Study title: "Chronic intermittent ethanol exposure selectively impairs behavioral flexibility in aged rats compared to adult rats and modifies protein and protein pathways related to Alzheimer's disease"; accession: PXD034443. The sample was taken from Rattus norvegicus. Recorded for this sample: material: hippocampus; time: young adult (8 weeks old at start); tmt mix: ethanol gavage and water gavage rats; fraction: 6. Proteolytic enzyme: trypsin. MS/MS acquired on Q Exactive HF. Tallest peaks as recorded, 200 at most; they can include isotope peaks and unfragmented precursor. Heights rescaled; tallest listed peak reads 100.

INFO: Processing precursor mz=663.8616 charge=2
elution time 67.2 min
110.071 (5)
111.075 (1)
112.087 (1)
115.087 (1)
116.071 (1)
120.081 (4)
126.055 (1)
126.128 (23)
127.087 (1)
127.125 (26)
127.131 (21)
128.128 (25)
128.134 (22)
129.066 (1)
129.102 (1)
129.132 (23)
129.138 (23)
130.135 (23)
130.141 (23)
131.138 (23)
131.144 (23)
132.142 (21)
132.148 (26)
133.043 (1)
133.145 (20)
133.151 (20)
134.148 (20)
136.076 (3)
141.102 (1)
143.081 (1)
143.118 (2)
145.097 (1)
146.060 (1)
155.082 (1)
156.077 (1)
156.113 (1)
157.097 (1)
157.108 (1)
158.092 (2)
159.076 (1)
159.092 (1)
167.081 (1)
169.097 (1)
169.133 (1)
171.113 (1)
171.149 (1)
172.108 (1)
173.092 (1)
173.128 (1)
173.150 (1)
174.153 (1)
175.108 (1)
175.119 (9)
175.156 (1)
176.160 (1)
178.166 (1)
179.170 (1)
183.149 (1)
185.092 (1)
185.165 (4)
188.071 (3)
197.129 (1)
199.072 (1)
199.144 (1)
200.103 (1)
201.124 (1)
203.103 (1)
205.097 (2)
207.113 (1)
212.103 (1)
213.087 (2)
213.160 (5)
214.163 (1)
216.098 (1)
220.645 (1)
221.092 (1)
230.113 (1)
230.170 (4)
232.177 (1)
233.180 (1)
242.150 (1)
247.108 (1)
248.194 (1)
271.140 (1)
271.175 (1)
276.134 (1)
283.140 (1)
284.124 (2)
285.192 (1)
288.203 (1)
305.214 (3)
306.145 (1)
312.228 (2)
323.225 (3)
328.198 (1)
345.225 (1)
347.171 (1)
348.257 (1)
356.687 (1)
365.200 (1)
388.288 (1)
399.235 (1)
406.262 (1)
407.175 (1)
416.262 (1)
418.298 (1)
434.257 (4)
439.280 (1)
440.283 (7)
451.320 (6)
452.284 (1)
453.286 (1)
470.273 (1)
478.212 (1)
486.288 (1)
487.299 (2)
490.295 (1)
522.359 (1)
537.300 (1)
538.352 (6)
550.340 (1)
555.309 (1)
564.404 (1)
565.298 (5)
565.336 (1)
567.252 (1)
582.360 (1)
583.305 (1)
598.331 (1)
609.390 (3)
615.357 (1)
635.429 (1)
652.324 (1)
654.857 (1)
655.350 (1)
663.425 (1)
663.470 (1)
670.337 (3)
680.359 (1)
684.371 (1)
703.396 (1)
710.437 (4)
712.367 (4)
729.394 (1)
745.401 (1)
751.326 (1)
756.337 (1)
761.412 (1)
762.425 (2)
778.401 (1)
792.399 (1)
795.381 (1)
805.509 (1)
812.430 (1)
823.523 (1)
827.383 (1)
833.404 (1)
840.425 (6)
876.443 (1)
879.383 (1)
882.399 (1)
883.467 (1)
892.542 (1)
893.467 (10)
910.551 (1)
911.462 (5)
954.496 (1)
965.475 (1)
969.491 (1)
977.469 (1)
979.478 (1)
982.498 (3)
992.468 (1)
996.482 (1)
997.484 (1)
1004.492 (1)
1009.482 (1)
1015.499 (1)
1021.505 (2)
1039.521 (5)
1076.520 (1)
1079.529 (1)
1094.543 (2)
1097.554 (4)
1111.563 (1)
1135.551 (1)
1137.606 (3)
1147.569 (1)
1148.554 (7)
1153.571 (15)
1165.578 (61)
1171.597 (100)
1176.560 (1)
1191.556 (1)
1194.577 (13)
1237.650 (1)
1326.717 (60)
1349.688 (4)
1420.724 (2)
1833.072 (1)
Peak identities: p = 1326.717 | reporter ion = 127.125 | reporter ion = 132.148 | reporter ion = 128.128 | reporter ion = 130.141 | reporter ion = 129.138 | reporter ion = 129.132 | reporter ion = 126.128 | reporter ion = 130.135 | reporter ion = 131.138 | reporter ion = 131.144 | reporter ion = 128.134 | reporter ion = 127.131 | reporter ion = 132.142 | reporter ion = 133.151 | reporter ion = 133.145 | reporter ion = 134.148 | y8 = 893.467 | y1 = 175.119 | b4 = 840.425 | b5 = 911.462 | b7 = 1039.521 | b2 = 565.298 | b3 = 712.367 | b1 = 434.257 | imm F = 120.081 | whole tag = 305.214 | b6 = 982.498 | y7 = 762.425 | b7-H2O = 1021.505 | y1-NH3 = 158.092 | y5 = 487.299 | y3-NH3 = 328.198 | y4 = 416.262 | y3 = 345.225 | y2-NH3 = 271.175 | y4-NH3 = 399.235 | y6 = 615.357 | a1 = 406.262 | p-H2O++ = 654.857 | a2 = 537.300 | a4 = 812.430 | imm R-NH3 = 112.087 | a3 = 684.371 | y6-NH3 = 598.331 | p-NH3++ = 655.350 | a5 = 883.467 | y2 = 288.203 | y5-NH3 = 470.273 | b6-NH3 = 965.475 | y8-NH3 = 876.443 | y7-NH3 = 745.401 | y1-H2O = 157.108
Proposed sequence: [+304.2071]-EMFQAAGIR [0.99]
Modifications: a TMTpro tag on the N-terminus; Elemental formula: C52[13C]7H96N14[15N]2O16S; Calculated mass: 1325.7086 Da; Precursor error: +0.0 ppm; Share of listed intensity explained: 60%; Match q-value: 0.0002; Order taken from the database: none